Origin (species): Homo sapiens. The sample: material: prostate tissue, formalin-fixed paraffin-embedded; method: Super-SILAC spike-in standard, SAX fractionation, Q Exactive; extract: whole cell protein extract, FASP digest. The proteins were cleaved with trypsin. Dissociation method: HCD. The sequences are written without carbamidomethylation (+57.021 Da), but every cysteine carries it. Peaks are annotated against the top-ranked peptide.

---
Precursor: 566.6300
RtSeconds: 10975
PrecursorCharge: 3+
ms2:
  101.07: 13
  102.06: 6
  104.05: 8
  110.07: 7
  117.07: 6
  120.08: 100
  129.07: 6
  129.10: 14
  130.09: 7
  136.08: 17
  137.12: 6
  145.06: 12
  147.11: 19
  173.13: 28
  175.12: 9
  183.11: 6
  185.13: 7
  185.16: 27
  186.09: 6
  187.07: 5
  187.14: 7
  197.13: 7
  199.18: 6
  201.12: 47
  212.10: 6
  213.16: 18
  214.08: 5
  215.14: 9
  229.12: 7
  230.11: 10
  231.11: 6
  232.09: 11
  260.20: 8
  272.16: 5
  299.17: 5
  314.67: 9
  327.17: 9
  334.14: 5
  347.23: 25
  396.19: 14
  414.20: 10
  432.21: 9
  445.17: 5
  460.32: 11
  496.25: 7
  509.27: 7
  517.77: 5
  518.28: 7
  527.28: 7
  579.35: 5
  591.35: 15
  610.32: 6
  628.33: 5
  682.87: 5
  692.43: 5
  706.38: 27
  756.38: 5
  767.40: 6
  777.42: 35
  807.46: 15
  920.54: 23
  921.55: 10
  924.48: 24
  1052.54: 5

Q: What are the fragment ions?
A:
147.11 y1
260.20 y2
347.23 y3
460.32 y4
591.35 y5
706.38 y6
777.42 y7
924.48 y8
1052.54 y9
145.06 b2
232.09 b3
432.21 b5
129.10 y1-H2O
130.09 y1-NH3
517.77 y9-H2O 2+
214.08 b3-H2O
327.17 b4-H2O
414.20 b5-H2O
527.28 b6-H2O
628.33 b7-H2O
117.07 a2
173.13 int. SL-CO
183.11 int. SL-H2O
187.07 int. AD
187.14 int. LT-CO
197.13 int. LT-H2O
201.12 int. SL
212.10 int. TQ-H2O
215.14 int. LT
230.11 int. TQ
334.14 int. FAD
101.07 imm(Q)
104.05 imm(M)
120.08 imm(F)

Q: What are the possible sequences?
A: SGSLSLTQFADMISLK 0.99

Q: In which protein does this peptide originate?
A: Desmoplakin (DSP, P15924), residues 2549 to 2564.

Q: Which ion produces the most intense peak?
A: m/z 120.08 represents imm(F), namely the immonium ion of phenylalanine.